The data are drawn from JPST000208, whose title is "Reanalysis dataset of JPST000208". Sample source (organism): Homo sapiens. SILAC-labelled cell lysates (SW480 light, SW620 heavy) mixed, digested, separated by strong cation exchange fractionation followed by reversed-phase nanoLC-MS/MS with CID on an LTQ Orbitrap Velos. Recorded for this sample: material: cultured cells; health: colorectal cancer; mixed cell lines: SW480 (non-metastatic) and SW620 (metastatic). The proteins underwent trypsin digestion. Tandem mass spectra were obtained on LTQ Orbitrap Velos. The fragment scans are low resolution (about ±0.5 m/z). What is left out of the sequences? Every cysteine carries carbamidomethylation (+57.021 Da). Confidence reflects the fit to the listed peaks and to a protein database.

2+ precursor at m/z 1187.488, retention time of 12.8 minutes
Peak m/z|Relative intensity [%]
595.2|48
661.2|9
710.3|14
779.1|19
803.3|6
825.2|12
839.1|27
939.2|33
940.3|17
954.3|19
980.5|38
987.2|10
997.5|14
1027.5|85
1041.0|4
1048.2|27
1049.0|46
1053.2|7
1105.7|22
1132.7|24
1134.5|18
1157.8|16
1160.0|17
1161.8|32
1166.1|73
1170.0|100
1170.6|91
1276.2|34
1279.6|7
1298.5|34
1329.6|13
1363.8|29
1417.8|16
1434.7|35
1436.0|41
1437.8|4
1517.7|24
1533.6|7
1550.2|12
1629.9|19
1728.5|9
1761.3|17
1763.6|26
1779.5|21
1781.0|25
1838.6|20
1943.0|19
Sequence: FNHHCKDHTVSGDEDYCPR
Match confidence: 99%
Modified residues: only the fixed ones; Monoisotopic mass: 2372.9651 Da; Explained intensity: 24%; Bond coverage: 8 of 18; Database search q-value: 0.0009; Protein match: Tyrosine-protein kinase BAZ1B (BAZ1B, Q9UIG0); Protein positions: 937-955; Organism: Homo sapiens; Observed mass: 2372.961 Da; Order not shown by the fragments: F1-H4, C5-D7, T9-V10, S11-G12, Y16-R19
Labelled peaks: 595.2 y4 | 710.3 y5 | 839.1 y6 | 939.2 b7 | 940.3 b7 iso1 | 954.3 y7 | 1048.2 a8 | 1276.2 b10 | 1298.5 y11 | 1533.6 y13-NH3 | 1779.5 b15 | 1838.6 y15